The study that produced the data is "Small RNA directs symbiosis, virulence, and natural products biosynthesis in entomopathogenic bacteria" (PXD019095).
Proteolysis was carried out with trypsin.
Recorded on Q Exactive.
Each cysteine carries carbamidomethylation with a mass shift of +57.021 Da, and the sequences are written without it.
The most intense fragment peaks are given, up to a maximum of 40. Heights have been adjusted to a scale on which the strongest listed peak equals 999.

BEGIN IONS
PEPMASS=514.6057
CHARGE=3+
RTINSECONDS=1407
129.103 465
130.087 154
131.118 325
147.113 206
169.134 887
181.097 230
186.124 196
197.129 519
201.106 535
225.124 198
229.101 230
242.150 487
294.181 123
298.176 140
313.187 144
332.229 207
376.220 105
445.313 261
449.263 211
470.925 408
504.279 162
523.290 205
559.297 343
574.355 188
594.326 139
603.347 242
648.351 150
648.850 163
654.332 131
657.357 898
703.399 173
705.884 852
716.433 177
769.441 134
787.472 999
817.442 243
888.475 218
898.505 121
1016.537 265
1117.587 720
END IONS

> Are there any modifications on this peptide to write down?
Modifications to report: none.

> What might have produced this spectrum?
{"MPPVTGAANEELGKK": "firm, 99%"}

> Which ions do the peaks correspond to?
- y1, 147.113
- y3, 332.229
- y4, 445.313
- y5, 574.355
- y6, 703.399
- y7, 817.442
- y8, 888.475
- y10, 1016.537
- y11, 1117.587
- y11++, 559.297
- y13++, 657.357
- y14++, 705.884
- y14+++, 470.925
- b2, 229.101
- b7, 654.332
- y1-H2O, 129.103
- y1-NH3, 130.087
- y13-H2O++, 648.351
- y13-NH3++, 648.850
- a2, 201.106
- internal PV-CO, 169.134
- internal GK, 186.124
- internal PV, 197.129
- internal PPV, 294.181
- internal PVT, 298.176
- internal PPVTGA, 523.290
Another precursor seems to contribute: IQALVQASAK, 2+, precursor 514.81. Ions: b2 242.150, b3 313.187, y4 376.220, y5 504.279, y6 603.347, y7 716.433, y8 787.472